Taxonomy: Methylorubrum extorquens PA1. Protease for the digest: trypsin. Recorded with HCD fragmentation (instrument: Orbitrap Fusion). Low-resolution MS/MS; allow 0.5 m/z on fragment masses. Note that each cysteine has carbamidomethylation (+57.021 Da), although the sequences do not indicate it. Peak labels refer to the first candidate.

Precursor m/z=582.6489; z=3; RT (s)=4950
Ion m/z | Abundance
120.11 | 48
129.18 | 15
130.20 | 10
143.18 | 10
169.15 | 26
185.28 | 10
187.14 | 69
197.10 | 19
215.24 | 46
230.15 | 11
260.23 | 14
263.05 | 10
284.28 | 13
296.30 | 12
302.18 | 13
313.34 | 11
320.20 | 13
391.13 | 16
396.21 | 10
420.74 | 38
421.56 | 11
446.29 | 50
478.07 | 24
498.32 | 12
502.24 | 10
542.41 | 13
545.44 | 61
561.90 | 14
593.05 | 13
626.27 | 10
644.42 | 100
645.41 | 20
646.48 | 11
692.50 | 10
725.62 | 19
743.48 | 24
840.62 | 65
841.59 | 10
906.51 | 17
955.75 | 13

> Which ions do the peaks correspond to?
y2 +LK at 260.23, y4 +GE at 446.29, y5 +V at 545.44, y7 +VV at 743.48, y8 +P at 840.62, y8++ at 420.74, y9 +D at 955.75, b2 +TL at 215.24, b8++ at 396.21, b9 +D at 906.51, b10++ +P at 502.24, y1-H2O at 129.18, y7-H2O at 725.62, b3-H2O at 296.30, b5-H2O at 498.32, a2 at 187.14, b7 or y6 at 644.42, imm F at 120.11, y8 13C at 841.59

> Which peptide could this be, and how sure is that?
TLVSDAGFDPVVVGELK
Assignment confidence: almost certain